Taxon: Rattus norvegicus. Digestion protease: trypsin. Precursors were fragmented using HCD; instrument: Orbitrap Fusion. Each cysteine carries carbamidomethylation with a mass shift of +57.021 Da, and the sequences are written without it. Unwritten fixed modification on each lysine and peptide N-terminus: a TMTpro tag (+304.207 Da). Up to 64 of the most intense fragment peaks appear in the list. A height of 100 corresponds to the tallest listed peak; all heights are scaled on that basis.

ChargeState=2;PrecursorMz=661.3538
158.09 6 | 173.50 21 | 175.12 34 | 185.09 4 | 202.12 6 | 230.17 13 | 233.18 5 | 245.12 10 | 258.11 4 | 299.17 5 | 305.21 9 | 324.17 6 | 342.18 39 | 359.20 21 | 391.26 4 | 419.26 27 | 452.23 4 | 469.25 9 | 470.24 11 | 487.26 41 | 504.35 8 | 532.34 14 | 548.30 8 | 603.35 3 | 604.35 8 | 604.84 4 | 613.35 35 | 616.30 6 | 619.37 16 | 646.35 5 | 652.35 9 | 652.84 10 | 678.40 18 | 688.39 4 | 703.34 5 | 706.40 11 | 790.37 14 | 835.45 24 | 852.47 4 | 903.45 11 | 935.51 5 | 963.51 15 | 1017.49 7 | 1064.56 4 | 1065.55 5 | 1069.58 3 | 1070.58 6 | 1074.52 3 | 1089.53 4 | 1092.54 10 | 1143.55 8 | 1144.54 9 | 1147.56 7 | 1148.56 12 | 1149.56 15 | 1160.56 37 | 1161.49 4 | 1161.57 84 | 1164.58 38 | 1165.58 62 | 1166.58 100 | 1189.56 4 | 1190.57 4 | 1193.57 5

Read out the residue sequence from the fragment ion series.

In neutral form, the 2+ precursor at m/z 661.3538 has a mass of 1320.693 Da.

y ions read from the C-terminal end; the starting point is water plus a proton (19.018):
y1 175.12: +156.10 = R
y3 359.20: +184.08 = a gap (could be P + S, in either order)
y4 487.26: +128.06 = Q
y5 616.30: +129.04 = E
y6 703.34: +87.04 = S
y7 790.37: +87.03 = S
y8 903.45: +113.08 = L/I
Mass difference, last y ion to MH+: 418.25 = N with the terminal +304.21

b ions read from the N-terminal end; the starting point is a proton (1.007):
b1 419.26: +418.25 = N with the terminal +304.21
b2 532.34: +113.08 = L/I
b3 619.37: +87.03 = S
b4 706.40: +87.03 = S
b5 835.45: +129.05 = E
b6 963.51: +128.06 = Q
What remains between the final b ion and the whole peptide (MH+, less water)? 340.18 = a stretch of undetermined residues

Together the steps give NLSSEQ<184.08>R, with each open stretch written as its mass. Read L as L or I.

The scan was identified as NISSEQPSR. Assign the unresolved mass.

184.08 = PS (calculated 184.085)
The whole peptide comes to 1320.696 Da, against 1320.693 measured.

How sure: confident
Annotated peaks: 158.09 (y1-NH3), 175.12 (y1), 245.12 (y2-NH3), 305.21 (cleaved tag), 342.18 (y3-NH3), 359.20 (y3), 391.26 (a1), 419.26 (b1), 452.23 (y8^2), 469.25 (y4-H2O), 470.24 (y4-NH3), 487.26 (y4), 504.35 (a2), 532.34 (b2), 616.30 (y5), 619.37 (b3), 652.35 (prec-H2O^2), 652.84 (prec-NH3^2), 688.39 (b4-H2O), 703.34 (y6), 706.40 (b4), 790.37 (y7), 835.45 (b5), 903.45 (y8), 935.51 (a6), 963.51 (b6)